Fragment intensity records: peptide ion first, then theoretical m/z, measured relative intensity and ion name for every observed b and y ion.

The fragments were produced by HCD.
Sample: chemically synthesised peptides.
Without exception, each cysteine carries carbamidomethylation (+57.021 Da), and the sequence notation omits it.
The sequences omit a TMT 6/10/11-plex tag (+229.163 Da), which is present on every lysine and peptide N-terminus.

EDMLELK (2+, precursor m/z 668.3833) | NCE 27
359.213, 0.310 (b1)
376.276, 0.340 (y1)
474.240, 1.000 (b2)
489.360, 0.540 (y2)
605.280, 0.310 (b3)
618.402, 0.290 (y3)
718.364, 0.240 (b4)
731.486, 0.220 (y4)
847.407, 0.440 (b5)
862.527, 0.690 (y5)
960.491, 0.210 (b6)
977.554, 0.230 (y6)

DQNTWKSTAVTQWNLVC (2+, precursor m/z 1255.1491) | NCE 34
179.048, 0.140 (y1)
278.117, 0.080 (y2)
345.197, 0.240 (b1)
473.256, 0.090 (b2)
587.299, 0.090 (b3)
688.346, 0.130 (b4)
710.385, 0.180 (b8²⁺)
745.904, 0.500 (b9²⁺)
795.438, 0.530 (b10²⁺)
845.962, 0.380 (b11²⁺)
874.426, 0.070 (b5)
909.991, 0.730 (b12²⁺)
1003.031, 0.250 (b13²⁺)
1060.052, 1.000 (b14²⁺)
1116.594, 0.310 (b15²⁺)
1166.129, 0.090 (b16²⁺)
1231.684, 0.110 (b6)
1318.716, 0.040 (b7)
1419.763, 0.040 (b8)
1490.800, 0.100 (b9)
1589.869, 0.080 (b10)
1690.917, 0.020 (b11)
1818.975, 0.020 (b12)

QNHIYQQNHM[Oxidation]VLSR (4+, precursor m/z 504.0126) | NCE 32
175.119, 0.212 (y1)
262.151, 0.106 (y2)
305.169, 1.000 (b3²⁺)
311.173, 0.024 (y5²⁺)
358.229, 0.082 (b1)
361.711, 0.341 (b4²⁺)
375.235, 0.188 (y3)
379.703, 0.118 (y6²⁺)
436.724, 0.035 (y7²⁺)
443.243, 0.118 (b5²⁺)
464.904, 0.177 (b9³⁺)
472.272, 0.529 (b2)
474.303, 0.471 (y4)
500.753, 0.047 (y8²⁺)
507.272, 0.188 (b6²⁺)
513.916, 0.094 (b10³⁺)
514.593, 0.047 (y12³⁺)
546.938, 0.047 (b11³⁺)
564.783, 0.059 (y9²⁺)
571.301, 0.200 (b7²⁺)
609.331, 0.906 (b3)
621.339, 0.212 (y5)
628.323, 0.259 (b8²⁺)
646.314, 0.553 (y10²⁺)
696.852, 0.071 (b9²⁺)
702.856, 0.129 (y11²⁺)
722.415, 0.082 (b4)
758.398, 0.059 (y6)
770.370, 0.024 (b10²⁺)
872.441, 0.059 (y7)
885.478, 0.047 (b5)
1000.499, 0.059 (y8)
1013.537, 0.035 (b6)

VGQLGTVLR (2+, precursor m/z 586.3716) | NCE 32
175.119, 1.000 (y1)
288.203, 0.080 (y2)
329.239, 0.480 (b1)
386.260, 0.130 (b2)
514.319, 0.320 (b3)
545.341, 0.160 (y5)
627.403, 0.190 (b4)
658.425, 0.120 (y6)
684.424, 0.220 (b5)
785.472, 0.770 (b6)
786.483, 0.430 (y7)
843.505, 0.830 (y8)
884.540, 0.730 (b7)
997.624, 0.720 (b8)

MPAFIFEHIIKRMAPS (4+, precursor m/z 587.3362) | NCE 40
203.103, 0.170 (y2)
274.140, 0.020 (y3)
361.211, 0.510 (b1)
427.927, 0.150 (y9³⁺)
458.263, 0.060 (b2)
516.315, 0.190 (y7²⁺)
529.301, 0.870 (b3)
572.857, 0.290 (y8²⁺)
641.387, 0.480 (y9²⁺)
676.369, 1.000 (b4)
705.908, 0.340 (y10²⁺)
779.442, 0.470 (y11²⁺)
789.453, 0.240 (b5)
835.984, 0.110 (y12²⁺)
909.518, 0.030 (y13²⁺)
936.521, 0.050 (b6)
1031.623, 0.050 (y7)
1065.564, 0.050 (b7)

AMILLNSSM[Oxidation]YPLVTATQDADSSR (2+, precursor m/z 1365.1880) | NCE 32
175.119, 0.161 (y1)
262.151, 0.032 (y2)
301.207, 0.226 (b1)
349.183, 0.613 (y3)
432.248, 0.548 (b2)
464.210, 0.065 (y4)
535.247, 0.613 (y5)
545.332, 0.871 (b3)
650.274, 0.065 (y6)
658.416, 1.000 (b4)
771.500, 0.677 (b5)
778.333, 0.065 (y7)
879.380, 0.129 (y8)
885.543, 0.387 (b6)
950.417, 0.161 (y9)
972.575, 0.258 (b7)
1051.465, 0.355 (y10)
1059.607, 0.129 (b8)
1150.533, 0.161 (y11)
1206.642, 0.097 (b9)
1360.670, 0.387 (y13)
1369.706, 0.161 (b10)
1523.734, 0.065 (y14)

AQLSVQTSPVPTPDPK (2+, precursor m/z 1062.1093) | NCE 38
301.207, 0.080 (b1)
376.276, 0.070 (y1)
429.266, 0.160 (b2)
473.328, 1.000 (y2)
542.350, 0.090 (b3)
629.382, 0.130 (b4)
685.408, 0.060 (y4)
728.450, 0.070 (b5)
856.509, 0.070 (b6)
883.509, 0.050 (y6)
957.557, 0.030 (b7)
1044.589, 0.030 (b8)
1240.710, 0.010 (b10)